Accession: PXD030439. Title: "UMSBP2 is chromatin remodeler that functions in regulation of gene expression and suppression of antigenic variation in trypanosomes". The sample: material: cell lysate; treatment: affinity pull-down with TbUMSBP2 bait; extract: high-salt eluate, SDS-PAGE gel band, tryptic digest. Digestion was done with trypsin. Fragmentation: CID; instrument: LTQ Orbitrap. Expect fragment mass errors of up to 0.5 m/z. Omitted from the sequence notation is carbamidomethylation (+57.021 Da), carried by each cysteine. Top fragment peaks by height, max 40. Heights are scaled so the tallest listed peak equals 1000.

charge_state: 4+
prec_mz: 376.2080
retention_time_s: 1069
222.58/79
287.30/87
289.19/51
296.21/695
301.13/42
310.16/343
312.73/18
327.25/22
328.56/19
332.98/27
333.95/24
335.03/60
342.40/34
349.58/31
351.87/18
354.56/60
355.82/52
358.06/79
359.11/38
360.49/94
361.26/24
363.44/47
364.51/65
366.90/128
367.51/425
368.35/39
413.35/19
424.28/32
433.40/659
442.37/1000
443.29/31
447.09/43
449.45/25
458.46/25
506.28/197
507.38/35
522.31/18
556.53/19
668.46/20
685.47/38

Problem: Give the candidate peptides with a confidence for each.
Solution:
* KTM(ox)EINTTHAIVK, secure

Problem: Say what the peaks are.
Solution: b5++ 310.16 | b6++ 367.51 | y8-H2O++ 433.40 | y8++ 442.37 | b4+ 506.28 | b4+ 13C 507.38 | y6+ 668.46

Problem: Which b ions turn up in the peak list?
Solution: b4, b5 and b6.

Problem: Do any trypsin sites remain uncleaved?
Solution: After K1; 1 in total.